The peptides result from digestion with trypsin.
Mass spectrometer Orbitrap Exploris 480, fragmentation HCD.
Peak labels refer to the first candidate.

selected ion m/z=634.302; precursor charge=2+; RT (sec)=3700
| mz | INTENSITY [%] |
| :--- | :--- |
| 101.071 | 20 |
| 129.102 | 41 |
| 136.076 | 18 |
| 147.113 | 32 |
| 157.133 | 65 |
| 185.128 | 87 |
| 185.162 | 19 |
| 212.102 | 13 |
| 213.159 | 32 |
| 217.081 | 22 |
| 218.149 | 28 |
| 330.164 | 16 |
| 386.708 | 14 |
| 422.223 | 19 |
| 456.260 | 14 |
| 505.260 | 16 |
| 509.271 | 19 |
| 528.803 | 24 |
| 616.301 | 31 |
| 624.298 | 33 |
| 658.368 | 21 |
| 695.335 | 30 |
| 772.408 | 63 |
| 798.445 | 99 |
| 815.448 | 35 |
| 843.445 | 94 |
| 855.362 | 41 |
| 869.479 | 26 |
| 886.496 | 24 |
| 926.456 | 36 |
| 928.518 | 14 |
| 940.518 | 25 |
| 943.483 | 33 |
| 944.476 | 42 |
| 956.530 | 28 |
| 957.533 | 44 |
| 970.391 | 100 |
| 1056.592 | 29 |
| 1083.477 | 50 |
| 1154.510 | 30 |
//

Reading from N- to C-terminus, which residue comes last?
K, that is, lysine.

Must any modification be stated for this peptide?
Yes, this peptide has carbamidomethylation on C5 and deamidation on N7.

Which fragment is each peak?
y1 +K 147.11, y5 509.27, y6 +N(+0.98) 624.30, y7 +A 695.34, y8 +C(+57.02) 855.36, y9 +D 970.39, y10 +I 1083.48, y11 +A 1154.51, b2 +IA 185.13, y1-H2O 129.10, a2 157.13, Y immonium 136.08

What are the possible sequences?
- IAIDC(+57.02)AN(+0.98)GAAYK [confident, 98%]

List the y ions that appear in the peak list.
y1, y5, y6, y7, y8, y9, y10 and y11.

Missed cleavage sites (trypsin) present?
Zero missed sites.

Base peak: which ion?
The signal at m/z 970.391 corresponds to y9, namely the last 9 residues (DCANGAAYK), charge 1+.

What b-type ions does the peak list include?
b2.